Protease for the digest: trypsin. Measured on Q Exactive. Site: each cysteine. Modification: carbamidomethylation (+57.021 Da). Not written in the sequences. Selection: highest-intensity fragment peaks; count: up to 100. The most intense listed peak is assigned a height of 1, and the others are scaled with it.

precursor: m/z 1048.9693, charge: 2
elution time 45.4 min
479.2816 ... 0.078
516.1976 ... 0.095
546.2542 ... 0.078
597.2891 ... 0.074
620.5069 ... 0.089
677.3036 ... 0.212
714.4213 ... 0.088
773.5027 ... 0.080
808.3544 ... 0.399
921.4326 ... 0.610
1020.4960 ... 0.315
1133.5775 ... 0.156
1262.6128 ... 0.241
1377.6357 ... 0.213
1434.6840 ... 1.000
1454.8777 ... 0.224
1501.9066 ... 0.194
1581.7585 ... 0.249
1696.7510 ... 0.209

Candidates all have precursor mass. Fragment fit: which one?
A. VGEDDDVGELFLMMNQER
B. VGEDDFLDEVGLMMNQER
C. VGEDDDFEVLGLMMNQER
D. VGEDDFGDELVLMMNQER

Candidate D, VGEDDFGDELVLMMNQER. b and y ions that find a matching peak: 7 for A, 8 for B, 7 for C and 12 for D.

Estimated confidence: very strong, 99%
Fragment annotation: 546.2542 y4 | 677.3036 y5 | 808.3544 y6 | 921.4326 y7 | 1020.4960 y8 | 1133.5775 y9 | 1262.6128 y10 | 1377.6357 y11 | 1434.6840 y12 | 1581.7585 y13 | 1696.7510 y14 | 516.1976 b5